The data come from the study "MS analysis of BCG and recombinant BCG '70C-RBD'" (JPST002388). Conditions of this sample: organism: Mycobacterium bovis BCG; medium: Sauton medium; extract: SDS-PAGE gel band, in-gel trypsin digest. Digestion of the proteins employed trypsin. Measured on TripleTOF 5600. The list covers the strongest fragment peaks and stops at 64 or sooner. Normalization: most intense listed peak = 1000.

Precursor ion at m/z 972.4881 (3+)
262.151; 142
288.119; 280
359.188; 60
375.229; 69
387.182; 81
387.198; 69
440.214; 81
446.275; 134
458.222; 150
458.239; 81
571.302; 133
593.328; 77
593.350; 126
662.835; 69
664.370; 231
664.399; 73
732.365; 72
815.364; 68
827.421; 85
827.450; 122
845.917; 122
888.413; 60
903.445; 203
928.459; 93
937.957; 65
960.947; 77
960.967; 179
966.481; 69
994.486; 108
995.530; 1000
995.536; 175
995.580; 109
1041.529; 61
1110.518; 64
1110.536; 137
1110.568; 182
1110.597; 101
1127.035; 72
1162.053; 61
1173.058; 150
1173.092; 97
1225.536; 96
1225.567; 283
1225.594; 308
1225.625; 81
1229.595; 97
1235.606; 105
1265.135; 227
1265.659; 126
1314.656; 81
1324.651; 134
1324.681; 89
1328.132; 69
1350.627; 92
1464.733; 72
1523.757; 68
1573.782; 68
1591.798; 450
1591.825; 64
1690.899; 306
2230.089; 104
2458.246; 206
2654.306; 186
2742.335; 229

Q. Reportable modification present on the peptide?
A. No, none.

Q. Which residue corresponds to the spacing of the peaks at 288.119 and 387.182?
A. That is a gap of 99.063, so it matches valine (V) (residue mass 99.068).

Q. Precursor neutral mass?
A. Neutral mass = 3 × (m/z − 1.00728) = 2914.442 Da.

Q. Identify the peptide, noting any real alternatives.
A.
  TADVAIDEIIVHDAQVDDPAYAFALSR (0.99)

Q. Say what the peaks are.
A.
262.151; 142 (y2)
288.119; 280 (b3)
359.188; 60 (unknown)
375.229; 69 (y3)
387.182; 81 (b4)
387.198; 69 (unknown)
440.214; 81 (b5-18)
446.275; 134 (y4)
458.222; 150 (b5)
458.239; 81 (unknown)
571.302; 133 (b6)
593.328; 77 (unknown)
593.350; 126 (y5)
662.835; 69 (y12^2)
664.370; 231 (y6)
664.399; 73 (unknown)
732.365; 72 (b14^2)
815.364; 68 (b8)
827.421; 85 (unknown)
827.450; 122 (y7)
845.917; 122 (unknown)
888.413; 60 (y16^2)
903.445; 203 (b17^2)
928.459; 93 (b9)
937.957; 65 (y17^2)
960.947; 77 (unknown)
960.967; 179 (b18^2)
966.481; 69 (p-18^3)
994.486; 108 (y18^2)
995.530; 1000 (y9)
995.536; 175 (unknown)
995.580; 109 (unknown)
1041.529; 61 (b10)
1110.518; 64 (unknown)
1110.536; 137 (unknown)
1110.568; 182 (y10)
1110.597; 101 (unknown)
1127.035; 72 (unknown)
1162.053; 61 (b22^2)
1173.058; 150 (y21^2)
1173.092; 97 (unknown)
1225.536; 96 (unknown)
1225.567; 283 (unknown)
1225.594; 308 (y11)
1225.625; 81 (unknown)
1229.595; 97 (y22^2)
1235.606; 105 (b23^2)
1265.135; 227 (y23^2)
1265.659; 126 (unknown)
1314.656; 81 (y24^2)
1324.651; 134 (y12)
1324.681; 89 (unknown)
1328.132; 69 (unknown)
1350.627; 92 (unknown)
1464.733; 72 (unknown)
1523.757; 68 (y14)
1573.782; 68 (b15-18)
1591.798; 450 (b15)
1591.825; 64 (unknown)
1690.899; 306 (unknown)
2230.089; 104 (y20)
2458.246; 206 (y22)
2654.306; 186 (b25)
2742.335; 229 (unknown)

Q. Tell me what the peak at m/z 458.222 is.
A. The signal at m/z 458.222 is annotated b5: the first 5 residues (TADVA), charge 1+.

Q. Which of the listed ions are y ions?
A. y2, y3, y4, y5, y6, y7, y9, y10, y11, y12, y14, y16, y17, y18, y20, y21, y22, y23 and y24.

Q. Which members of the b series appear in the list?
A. b3, b4, b5, b6, b8, b9, b10, b14, b15, b17, b18, b22, b23 and b25.